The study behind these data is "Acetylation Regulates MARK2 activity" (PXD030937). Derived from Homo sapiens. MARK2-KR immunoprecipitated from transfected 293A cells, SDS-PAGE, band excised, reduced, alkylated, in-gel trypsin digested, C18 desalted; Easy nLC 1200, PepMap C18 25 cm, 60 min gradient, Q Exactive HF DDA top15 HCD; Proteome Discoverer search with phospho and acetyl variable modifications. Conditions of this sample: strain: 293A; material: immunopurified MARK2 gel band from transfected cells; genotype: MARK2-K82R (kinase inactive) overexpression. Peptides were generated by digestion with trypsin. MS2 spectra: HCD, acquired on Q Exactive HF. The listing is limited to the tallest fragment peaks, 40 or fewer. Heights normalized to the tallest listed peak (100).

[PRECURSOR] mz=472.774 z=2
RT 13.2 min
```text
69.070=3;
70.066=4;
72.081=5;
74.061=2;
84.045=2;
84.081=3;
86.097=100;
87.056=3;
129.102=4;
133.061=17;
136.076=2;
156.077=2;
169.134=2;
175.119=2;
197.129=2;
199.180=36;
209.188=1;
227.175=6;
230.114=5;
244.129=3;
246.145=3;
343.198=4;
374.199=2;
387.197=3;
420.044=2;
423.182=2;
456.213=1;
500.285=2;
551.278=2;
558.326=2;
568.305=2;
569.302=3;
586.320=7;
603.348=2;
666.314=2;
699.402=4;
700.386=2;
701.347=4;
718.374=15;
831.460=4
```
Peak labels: {"T immonium": 74.06, "Q-NH3 immonium": 84.05, "K-NH3 immonium": 84.08, "L/I immonium": 86.10, "N immonium": 87.06, "y1": 133.06, "a2": 199.18, "b2": 227.18, "int. TQ": 230.11, "int. DK": 244.13, "y2": 246.15, "int. TQL": 343.20, "y5-NH3": 586.32, "y5": 603.35, "b6": 699.40, "y6-NH3": 701.35, "y6": 718.37, "y7": 831.46}
Best hit: IIDKTQLN
Certainty: firm
Modifications: none | Formula: C41H73N11O14 | Backbone bonds with an ion: 5 of 7 | Measured neutral mass: 943.533 Da | Peptide ends: one end was not made by the enzyme | Order taken from the database: K4-Q6